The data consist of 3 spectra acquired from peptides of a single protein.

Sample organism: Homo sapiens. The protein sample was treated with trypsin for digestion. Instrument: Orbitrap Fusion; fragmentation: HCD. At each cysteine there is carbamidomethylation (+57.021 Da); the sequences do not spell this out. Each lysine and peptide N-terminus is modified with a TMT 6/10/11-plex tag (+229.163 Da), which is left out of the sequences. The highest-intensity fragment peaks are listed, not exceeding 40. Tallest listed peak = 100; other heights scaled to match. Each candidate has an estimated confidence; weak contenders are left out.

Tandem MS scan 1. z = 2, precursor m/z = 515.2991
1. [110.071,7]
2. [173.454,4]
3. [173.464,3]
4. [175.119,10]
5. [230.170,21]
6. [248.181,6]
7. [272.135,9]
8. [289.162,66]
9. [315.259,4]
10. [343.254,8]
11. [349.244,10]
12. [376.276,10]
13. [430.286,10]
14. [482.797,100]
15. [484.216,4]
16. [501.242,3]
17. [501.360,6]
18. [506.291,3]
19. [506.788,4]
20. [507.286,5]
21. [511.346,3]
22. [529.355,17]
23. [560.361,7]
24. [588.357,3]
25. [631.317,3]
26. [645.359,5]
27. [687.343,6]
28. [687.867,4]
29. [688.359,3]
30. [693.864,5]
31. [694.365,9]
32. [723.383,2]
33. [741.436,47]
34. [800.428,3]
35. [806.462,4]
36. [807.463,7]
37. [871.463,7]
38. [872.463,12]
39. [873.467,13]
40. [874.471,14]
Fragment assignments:
289.162: y2
741.436: b5
230.170: intact tag
529.355: b3
175.119: y1
430.286: b2
272.135: y2-NH3
343.254: b1
687.343: y6
501.360: a3
507.286: precursor-NH3^2+ 13C
506.788: precursor-NH3^2+
315.259: a1
484.216: y4-NH3
501.242: y4
506.291: precursor-H2O^2+
511.346: b3-H2O
Peptide: LSVPDNR (very high, 98%)

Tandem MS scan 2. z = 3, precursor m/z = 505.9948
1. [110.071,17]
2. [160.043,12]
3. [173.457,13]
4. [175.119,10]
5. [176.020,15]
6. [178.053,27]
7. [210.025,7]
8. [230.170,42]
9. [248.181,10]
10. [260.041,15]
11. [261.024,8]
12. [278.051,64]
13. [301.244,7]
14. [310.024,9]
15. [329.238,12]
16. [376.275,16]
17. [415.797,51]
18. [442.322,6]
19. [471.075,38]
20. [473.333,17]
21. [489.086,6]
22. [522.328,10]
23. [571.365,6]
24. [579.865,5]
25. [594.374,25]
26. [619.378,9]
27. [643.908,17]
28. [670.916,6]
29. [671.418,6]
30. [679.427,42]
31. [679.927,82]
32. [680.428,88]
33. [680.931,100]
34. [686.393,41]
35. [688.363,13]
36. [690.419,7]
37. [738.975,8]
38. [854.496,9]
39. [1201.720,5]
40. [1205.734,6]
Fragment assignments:
415.797: y3^2+
230.170: intact tag
686.393: b4
594.374: y6^2+
473.333: y2
376.275: y1
329.238: b1
522.328: b5^2+
301.244: a1
442.322: b2
571.365: b3
Peptide: VIEDKPK (very high, 99%)

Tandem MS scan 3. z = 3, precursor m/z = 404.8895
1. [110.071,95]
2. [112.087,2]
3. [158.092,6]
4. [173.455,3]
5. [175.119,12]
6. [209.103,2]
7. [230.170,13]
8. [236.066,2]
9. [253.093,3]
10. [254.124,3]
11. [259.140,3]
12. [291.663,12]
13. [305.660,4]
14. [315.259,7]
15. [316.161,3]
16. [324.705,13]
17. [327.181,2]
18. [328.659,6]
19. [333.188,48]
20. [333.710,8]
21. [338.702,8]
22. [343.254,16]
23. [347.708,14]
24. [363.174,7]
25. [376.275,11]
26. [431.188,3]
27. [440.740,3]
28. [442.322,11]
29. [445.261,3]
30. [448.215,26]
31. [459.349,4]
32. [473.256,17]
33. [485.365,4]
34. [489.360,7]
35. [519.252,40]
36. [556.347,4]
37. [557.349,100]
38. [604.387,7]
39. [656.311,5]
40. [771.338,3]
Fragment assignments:
557.349: b3
110.071: immonium H
333.188: y3
519.252: y5
448.215: y4
343.254: b1
347.708: b4^2+
230.170: intact tag
175.119: y1
442.322: b2
338.702: b4-H2O^2+
315.259: a1
328.659: y6^2+
158.092: y1-NH3
656.311: y6
440.740: b6^2+
431.188: y4-NH3
316.161: y3-NH3
259.140: y2-NH3
771.338: y7
253.093: internal DH
209.103: internal HA
112.087: immonium R-NH3
Peptide: IVDHADGTR (very high, 99%)

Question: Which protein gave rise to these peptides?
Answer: Sperm-associated antigen 17 (SPAG17, Q6Q759).